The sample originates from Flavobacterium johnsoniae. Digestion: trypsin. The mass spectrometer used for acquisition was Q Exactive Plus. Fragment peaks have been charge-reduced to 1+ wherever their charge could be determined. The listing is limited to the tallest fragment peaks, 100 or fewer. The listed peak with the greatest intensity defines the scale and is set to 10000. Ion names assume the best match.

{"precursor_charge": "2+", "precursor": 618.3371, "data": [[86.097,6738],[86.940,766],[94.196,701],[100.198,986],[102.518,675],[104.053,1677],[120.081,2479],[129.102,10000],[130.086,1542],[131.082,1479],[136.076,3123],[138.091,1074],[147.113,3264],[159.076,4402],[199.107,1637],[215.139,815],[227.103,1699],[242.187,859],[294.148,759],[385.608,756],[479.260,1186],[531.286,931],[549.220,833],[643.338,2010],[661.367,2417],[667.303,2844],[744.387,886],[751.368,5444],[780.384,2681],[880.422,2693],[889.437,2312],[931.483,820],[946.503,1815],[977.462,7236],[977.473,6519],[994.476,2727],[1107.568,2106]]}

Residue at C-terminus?
The residue is lysine (K).

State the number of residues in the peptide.
Residues: 11.

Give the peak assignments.
* 147.113 = y1
* 667.303 = y6
* 780.384 = y7
* 994.476 = y9
* 1107.568 = y10
* 242.187 = b2
* 129.102 = y1-H2O
* 130.086 = y1-NH3
* 977.462 = y9-NH3
* 479.260 = b9-NH3^2
* 86.097 = imm L/I
* 136.076 = imm Y

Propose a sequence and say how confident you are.
KLDVIGANYDK
Conf.: 98%
Lower-ranked matches: none close

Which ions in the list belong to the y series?
y1, y6, y7, y9 and y10.

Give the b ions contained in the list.
b2.

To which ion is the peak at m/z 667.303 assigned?
That's y6 at m/z 667.303, in other words the last 6 residues (GANYDK), charge 1+.

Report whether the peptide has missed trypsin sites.
Uncut after K1; total 1.